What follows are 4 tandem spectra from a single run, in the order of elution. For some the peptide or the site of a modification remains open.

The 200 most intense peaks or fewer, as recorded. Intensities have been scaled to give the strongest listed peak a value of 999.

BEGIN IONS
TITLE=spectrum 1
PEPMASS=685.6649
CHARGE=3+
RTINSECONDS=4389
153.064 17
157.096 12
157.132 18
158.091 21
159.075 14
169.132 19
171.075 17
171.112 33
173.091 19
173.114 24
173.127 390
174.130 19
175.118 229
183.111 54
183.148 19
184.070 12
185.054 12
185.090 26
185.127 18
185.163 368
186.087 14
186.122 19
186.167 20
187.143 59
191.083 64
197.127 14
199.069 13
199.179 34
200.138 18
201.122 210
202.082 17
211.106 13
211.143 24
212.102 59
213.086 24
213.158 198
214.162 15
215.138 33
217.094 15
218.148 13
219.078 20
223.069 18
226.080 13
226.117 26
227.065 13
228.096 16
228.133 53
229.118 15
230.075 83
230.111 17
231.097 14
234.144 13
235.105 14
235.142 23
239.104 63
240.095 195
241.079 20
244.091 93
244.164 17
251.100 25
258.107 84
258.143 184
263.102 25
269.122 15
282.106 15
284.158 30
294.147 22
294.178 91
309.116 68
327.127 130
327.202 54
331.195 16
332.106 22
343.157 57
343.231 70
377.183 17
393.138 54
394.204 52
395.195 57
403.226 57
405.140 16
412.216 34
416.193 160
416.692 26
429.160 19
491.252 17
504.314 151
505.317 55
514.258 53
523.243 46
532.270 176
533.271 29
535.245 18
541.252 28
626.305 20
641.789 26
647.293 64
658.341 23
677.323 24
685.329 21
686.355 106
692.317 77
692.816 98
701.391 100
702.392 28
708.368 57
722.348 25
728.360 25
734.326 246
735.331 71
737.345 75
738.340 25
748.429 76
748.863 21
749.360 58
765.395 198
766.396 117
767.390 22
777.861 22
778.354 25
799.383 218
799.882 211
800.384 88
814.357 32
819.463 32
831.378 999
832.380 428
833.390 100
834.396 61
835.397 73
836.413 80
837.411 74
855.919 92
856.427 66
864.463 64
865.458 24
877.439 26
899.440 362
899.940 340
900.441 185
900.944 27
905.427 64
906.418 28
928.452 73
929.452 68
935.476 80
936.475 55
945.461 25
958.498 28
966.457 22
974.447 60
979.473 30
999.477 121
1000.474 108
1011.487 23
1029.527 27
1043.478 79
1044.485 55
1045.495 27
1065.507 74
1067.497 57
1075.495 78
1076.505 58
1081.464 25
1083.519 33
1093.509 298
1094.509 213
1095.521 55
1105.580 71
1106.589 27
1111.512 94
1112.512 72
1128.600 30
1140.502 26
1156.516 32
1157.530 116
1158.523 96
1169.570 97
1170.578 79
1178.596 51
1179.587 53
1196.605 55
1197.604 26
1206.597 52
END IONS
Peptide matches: unknown
Measured neutral mass: 2053.973 Da

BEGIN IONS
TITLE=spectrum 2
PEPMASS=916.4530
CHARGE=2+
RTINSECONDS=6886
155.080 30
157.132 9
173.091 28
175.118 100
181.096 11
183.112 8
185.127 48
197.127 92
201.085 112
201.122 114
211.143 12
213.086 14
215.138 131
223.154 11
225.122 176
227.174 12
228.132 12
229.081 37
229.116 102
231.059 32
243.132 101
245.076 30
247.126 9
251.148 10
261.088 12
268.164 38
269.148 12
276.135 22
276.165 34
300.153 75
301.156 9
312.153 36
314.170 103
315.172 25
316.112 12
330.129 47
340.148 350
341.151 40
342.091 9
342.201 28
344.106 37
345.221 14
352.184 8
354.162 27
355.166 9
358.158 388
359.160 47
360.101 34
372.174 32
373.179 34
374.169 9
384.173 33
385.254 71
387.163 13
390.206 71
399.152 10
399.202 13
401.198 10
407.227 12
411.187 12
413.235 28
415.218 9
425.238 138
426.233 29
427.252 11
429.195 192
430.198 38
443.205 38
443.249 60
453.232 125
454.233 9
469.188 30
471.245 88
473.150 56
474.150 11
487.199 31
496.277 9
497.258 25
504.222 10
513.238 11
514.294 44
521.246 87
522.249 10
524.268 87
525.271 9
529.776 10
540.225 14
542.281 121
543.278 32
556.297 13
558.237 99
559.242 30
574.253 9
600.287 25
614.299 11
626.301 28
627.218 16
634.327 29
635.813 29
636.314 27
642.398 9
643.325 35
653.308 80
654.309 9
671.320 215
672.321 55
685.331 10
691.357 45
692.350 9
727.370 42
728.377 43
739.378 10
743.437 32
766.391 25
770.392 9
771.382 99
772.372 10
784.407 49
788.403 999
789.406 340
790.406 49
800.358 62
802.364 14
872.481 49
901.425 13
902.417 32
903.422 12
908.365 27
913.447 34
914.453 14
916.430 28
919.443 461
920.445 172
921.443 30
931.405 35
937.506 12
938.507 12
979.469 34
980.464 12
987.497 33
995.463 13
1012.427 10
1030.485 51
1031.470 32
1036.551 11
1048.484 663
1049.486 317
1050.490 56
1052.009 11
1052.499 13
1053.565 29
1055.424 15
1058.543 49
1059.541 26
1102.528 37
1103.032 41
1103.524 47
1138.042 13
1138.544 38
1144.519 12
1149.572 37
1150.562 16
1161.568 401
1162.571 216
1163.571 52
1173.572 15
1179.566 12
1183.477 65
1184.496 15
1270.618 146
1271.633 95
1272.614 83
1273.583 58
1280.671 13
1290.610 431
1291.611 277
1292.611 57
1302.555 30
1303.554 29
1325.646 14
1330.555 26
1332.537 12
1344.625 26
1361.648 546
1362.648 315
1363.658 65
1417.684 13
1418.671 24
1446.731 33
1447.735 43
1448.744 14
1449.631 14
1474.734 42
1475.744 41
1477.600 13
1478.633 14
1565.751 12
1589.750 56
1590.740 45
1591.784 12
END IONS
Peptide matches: none found
Measured neutral mass: 1830.891 Da

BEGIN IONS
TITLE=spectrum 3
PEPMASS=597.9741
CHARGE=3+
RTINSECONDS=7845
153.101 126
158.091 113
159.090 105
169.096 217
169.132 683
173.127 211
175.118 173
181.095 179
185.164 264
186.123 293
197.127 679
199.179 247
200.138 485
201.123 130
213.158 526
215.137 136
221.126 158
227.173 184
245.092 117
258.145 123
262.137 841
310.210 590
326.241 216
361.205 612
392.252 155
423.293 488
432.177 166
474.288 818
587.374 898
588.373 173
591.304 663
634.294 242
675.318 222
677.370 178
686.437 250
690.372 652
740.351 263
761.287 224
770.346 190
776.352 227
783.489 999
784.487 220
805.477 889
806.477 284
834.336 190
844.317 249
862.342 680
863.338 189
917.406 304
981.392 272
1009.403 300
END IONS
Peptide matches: {"M[Oxidation]PAFFETFPVILVDK plus a sodium ion in place of a proton (+21.982 Da), site not determined": "90%"}
Measured neutral mass: 1790.900 Da
Assigned peaks:
262.137 y2 +DK
361.205 y3 +V
474.288 y4 +L
587.374 y5 +I
686.437 y6 +V
783.489 y7 +P
392.252 y7^2
245.092 b2 +M[Oxidation]P
761.287 b6
862.342 b7 +T
1009.403 b8 +F
181.095 b2-CH4SO
844.317 b7-H2O
834.336 a7
310.210 PVI internal
326.241 VIL internal
423.293 PVIL internal
588.373 y5 iso1
784.487 y7 iso1
863.338 b7 iso1

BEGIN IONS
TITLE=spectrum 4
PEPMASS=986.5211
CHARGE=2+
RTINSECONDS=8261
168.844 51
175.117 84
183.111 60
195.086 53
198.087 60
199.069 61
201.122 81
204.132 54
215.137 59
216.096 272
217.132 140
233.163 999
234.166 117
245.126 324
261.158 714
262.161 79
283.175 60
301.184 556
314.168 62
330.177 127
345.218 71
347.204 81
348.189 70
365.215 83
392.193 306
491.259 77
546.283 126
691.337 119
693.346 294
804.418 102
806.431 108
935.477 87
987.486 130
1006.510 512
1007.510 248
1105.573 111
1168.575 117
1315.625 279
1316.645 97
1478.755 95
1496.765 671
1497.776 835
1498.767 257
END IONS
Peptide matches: {"FLSQPFFVAE[Methyl]VFTGSPGK": "70%", "other": "30%"}
Measured neutral mass: 1971.028 Da
Assigned peaks:
204.132 y2 +GK
301.184 y3 +P
546.283 y6 +TGS
693.346 y7 +F
935.477 y9 +E[Methyl]V
1006.510 y10 +A
1105.573 y11 +V
1496.765 y14 +PFF
261.158 b2 +FL
348.189 b3 +S
283.175 y3-H2O
1478.755 y14-H2O
330.177 b3-H2O
233.163 a2
183.111 LS-H2O internal
198.087 SQ-H2O internal
201.122 LS internal
216.096 SQ internal
217.132 PF-CO internal
245.126 PF internal
314.168 VAE[Methyl] internal
392.193 PFF internal
491.259 PFFV internal
234.166 a2 iso1
262.161 b2 iso1
1007.510 y10 iso1
1497.776 y14 iso1
1498.767 y14 iso2

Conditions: Digested with trypsin. The mass spectrometer used for acquisition was Q Exactive.